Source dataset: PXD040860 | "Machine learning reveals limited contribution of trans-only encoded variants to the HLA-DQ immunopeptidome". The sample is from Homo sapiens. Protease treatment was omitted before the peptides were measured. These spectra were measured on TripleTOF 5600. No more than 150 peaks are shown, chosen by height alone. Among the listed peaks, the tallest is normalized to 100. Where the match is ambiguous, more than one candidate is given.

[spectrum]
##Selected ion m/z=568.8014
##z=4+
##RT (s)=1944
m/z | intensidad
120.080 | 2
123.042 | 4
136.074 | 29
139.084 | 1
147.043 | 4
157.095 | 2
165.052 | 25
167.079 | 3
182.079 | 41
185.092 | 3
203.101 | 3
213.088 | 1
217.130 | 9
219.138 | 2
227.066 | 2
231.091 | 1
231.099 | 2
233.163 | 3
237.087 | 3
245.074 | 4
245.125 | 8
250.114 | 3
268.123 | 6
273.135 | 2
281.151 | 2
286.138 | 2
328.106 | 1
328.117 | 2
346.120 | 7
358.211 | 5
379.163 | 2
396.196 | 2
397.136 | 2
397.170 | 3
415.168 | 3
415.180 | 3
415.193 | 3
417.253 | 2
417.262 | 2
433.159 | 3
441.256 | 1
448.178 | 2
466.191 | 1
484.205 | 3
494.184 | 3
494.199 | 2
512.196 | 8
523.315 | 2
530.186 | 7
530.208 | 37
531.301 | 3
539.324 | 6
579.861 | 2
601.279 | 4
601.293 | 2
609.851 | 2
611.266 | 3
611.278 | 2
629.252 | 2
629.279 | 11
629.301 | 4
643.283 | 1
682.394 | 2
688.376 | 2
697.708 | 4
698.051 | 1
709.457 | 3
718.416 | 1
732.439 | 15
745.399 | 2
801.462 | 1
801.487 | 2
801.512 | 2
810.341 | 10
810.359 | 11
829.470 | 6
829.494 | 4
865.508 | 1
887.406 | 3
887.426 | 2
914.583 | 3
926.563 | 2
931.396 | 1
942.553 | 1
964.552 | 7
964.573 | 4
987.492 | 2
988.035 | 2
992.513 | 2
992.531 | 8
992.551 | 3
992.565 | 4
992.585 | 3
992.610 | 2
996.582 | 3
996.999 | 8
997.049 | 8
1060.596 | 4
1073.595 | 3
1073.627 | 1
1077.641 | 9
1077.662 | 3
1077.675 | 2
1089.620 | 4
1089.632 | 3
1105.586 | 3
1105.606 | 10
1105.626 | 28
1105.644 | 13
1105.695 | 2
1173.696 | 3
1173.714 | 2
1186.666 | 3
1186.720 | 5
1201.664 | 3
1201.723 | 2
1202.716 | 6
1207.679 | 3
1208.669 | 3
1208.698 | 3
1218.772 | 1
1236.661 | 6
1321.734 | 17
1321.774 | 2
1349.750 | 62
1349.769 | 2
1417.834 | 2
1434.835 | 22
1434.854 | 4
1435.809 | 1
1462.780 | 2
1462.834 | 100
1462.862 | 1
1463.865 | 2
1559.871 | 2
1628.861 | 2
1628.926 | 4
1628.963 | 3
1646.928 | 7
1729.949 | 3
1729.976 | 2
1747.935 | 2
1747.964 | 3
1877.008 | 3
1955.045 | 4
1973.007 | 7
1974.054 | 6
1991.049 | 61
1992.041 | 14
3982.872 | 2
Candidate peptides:
- LFRKFHYLPFLPSTEDVY (99%)
Modifications: none | Molecular formula: C112H158N24O27 | Matched intensity: 48% | Backbone bonds with an ion: 13 of 17 | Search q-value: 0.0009 | From protein: HLA class II histocompatibility antigen, DR alpha chain (HLA-DRA, P01903) | Location: 169-186 | Organism: Homo sapiens
Fragment ions: 120.08 immonium F, 136.07 immonium Y, 182.08 y1, 233.16 a2, 281.15 y2, 286.14 int. PST, 328.12 int. TED-H2O, 346.12 int. TED, 358.21 int. LPF, 415.18 int. PSTE, 417.25 b3, 433.16 int. STED, 530.21 int. PSTED, 629.28 int. PSTEDV, 697.71 b17+++, 698.05 b17+++ 13C, 801.49 a6, 810.36 y7, 829.49 b6, 865.51 b14-H2O++, 964.55 a7, 987.49 b16-H2O++, 988.04 b16-NH3++, 992.55 b7, 1077.64 a8, 1105.63 b8, 1202.72 b9, 1349.75 b10, 1434.84 a11, 1462.83 b11, 1559.87 b12, 1628.93 b13-H2O, 1646.93 b13, 1729.95 b14-H2O, 1747.96 b14, 1877.01 b15, 1974.05 b16-H2O